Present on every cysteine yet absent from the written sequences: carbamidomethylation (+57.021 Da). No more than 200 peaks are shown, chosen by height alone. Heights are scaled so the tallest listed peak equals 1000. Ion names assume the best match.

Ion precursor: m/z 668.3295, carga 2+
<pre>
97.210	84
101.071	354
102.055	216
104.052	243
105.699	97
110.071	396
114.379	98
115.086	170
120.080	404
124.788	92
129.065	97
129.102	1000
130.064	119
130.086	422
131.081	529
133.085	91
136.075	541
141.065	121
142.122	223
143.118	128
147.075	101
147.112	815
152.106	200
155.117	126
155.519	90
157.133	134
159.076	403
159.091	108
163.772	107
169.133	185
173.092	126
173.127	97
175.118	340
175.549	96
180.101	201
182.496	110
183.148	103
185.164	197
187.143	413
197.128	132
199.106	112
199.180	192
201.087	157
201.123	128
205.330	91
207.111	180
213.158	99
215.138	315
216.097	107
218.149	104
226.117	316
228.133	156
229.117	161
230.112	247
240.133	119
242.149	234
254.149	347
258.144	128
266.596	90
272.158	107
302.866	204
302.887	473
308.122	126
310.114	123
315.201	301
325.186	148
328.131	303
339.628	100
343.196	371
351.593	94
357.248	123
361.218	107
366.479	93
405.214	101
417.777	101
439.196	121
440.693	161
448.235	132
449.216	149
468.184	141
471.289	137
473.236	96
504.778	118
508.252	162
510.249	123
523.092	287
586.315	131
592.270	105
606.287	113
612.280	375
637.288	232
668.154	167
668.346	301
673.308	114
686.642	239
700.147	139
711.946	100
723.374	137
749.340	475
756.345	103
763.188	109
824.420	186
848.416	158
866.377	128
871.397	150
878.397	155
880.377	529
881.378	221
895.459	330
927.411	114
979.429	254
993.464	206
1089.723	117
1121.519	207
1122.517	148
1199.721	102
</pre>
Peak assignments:
147.11 → y1 +K
449.22 → y4 +GNM
612.28 → y5 +Y
749.34 → y6 +H
880.38 → y7 +M
440.69 → y7++
993.46 → y8 +I
1121.52 → y10 +GA
215.14 → b2 +LT
272.16 → b3 +G
343.20 → b4 +A
129.10 → y1-H2O
130.09 → y1-NH3
197.13 → b2-H2O
254.15 → b3-H2O
325.19 → b4-H2O
187.14 → a2
315.20 → a4
230.11 → int TGA
242.15 → int GAI
104.05 → imm. M
110.07 → imm. H
136.08 → imm. Y
881.38 → y7 M+1
1122.52 → y10 M+1
Possible sequences:
1. LTGAIMHYGNMK: 0.85
Elemental formula: C58H94N16O16S2
Calculated monoisotopic mass: 1334.6475 Da
Precursor error: -2.3 ppm
Order not shown by the fragments: L1-T2, G9-M11

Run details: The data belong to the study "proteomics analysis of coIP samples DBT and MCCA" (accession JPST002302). Sample organism: Mus musculus. Sample details: genotype: wild type; treatment: anti-DBT antibody pull-down. The protease used was trypsin. Instrument used: Q Exactive. Fragmentation used: HCD.